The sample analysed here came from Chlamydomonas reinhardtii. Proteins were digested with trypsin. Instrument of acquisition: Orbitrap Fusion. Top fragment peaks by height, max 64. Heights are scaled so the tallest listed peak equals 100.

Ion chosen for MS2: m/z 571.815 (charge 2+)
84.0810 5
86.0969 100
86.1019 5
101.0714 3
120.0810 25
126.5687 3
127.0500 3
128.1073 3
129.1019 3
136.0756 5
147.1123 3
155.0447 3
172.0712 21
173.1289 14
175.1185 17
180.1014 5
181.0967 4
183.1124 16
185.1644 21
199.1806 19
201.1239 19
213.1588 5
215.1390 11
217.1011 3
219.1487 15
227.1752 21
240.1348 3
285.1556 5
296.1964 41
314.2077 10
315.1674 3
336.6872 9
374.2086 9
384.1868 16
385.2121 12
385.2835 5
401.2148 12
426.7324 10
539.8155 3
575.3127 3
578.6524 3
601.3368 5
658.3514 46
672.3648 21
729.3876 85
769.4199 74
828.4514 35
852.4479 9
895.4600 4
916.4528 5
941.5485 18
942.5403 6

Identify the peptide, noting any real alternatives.
IIM[Oxidation]PPSALER
Assignment confidence: very strong, 98%

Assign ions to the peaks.
ion	m/z
immonium L/I	86.0969
y1+	175.1185
a2+	199.1806
b2+	227.1752
y6++	336.6872
b3+	374.2086
y7++	385.2121
p-CH4SO++	539.8155
y5+	575.3127
y6+	672.3648
y7+	769.4199
y8+	916.4528
Likely interfering peptide: VTLVAGSIPER, charge 2, m/z 571.33; its peaks: b2+ 201.1239, b3+ 314.2077, y3+ 401.2148, y6+ 658.3514, y7+ 729.3876, y8+ 828.4514